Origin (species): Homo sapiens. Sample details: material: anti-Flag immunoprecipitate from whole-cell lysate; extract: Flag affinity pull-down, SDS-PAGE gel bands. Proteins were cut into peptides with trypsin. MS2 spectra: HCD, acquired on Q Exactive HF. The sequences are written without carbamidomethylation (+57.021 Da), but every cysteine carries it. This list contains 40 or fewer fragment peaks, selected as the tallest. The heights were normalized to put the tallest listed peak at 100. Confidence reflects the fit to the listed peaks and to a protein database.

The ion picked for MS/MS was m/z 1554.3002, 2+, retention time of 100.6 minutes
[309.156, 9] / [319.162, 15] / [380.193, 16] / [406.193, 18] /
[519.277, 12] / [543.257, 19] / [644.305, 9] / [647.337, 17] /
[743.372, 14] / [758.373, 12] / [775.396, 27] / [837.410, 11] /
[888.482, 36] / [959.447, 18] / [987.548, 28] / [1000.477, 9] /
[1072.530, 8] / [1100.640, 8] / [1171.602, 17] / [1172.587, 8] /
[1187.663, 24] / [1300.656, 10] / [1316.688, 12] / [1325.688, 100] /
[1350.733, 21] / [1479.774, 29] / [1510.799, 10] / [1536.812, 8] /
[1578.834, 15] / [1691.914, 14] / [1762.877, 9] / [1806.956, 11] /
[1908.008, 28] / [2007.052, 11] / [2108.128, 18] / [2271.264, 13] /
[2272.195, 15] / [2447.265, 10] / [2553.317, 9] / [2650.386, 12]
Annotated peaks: y3 at 319.162, y4 at 406.193, y5 at 519.277, y6 at 647.337, y7 at 775.396, y8 at 888.482, y9 at 987.548, y10 at 1100.640, y11 at 1187.663, y12 at 1350.733, y13 at 1479.774, y14 at 1578.834, y15 at 1691.914, y16 at 1806.956, y17 at 1908.008, y18 at 2007.052, y19 at 2108.128, y21(2+) at 1171.602, y23 at 2553.317, y24 at 2650.386, y24(2+) at 1325.688, b9 at 837.410, b10 at 1000.477, y7-17 at 758.373, y24-18(2+) at 1316.688, int(PPN) at 309.156, int(APPN) at 380.193, int(PPNAY) at 543.257, int(PPNAYT) at 644.305
Best match: VGETAPPNAYTVTDLVEYSIVIQQLSN(deam)GK (90%)
Modified residues: deamidation on N27; Calculated mass: 3106.5710 Da; Organism: Homo sapiens; Measured neutral mass: 3106.586 Da; Order not fixed by the main ion series: V1-A5, P7-N8, N27-K29